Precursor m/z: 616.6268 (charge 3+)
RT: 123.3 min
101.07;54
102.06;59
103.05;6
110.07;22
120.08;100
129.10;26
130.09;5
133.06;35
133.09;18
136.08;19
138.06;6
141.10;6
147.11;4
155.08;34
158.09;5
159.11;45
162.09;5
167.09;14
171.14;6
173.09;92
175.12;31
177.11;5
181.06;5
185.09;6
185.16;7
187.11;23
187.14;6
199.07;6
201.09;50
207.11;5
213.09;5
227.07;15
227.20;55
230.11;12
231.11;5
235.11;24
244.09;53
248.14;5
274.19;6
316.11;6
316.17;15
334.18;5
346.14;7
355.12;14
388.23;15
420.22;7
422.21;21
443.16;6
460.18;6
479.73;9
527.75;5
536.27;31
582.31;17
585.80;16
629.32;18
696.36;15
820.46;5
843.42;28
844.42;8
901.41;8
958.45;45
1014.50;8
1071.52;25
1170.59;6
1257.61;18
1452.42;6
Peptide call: AEDQFSVIDFNH(cam)NVR (fairly confident, 90%)
Mods: carbamidomethylation on H12 | Chemical formula: C80H118N24O27 | Calculated mass: 1846.8598 Da | Error: -0.7 ppm | Bond coverage: 12 of 14 | Residues whose order the peaks leave open: A1-E2, Q4-F5
Fragment assignments: 101.07 imm(Q), 102.06 imm(E), 110.07 imm(H), 120.08 imm(F), 158.09 y1-NH3, 159.11 internal-SV-CO, 173.09 a2, 175.12 y1, 187.11 internal-SV, 201.09 b2, 207.11 internal-FS-CO, 235.11 internal-FS, 244.09 internal-DQ, 274.19 y2, 316.11 b3, 316.17 internal-FSV-H2O, 334.18 internal-FSV, 388.23 y3, 422.21 y6 2+, 479.73 y7 2+, 527.75 y8-NH3 2+, 536.27 y8 2+, 582.31 y4, 585.80 y9 2+, 629.32 y10 2+, 696.36 y5, 843.42 y6, 958.45 y7, 1071.52 y8, 1170.59 y9, 1257.61 y10

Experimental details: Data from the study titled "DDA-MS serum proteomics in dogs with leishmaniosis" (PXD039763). The specimen is from Canis lupus familiaris. Sample details: material: serum; extract: SCX elution 100 mM NH4HCO3. Proteolytic enzyme: trypsin. Tandem mass spectra were obtained on Q Exactive.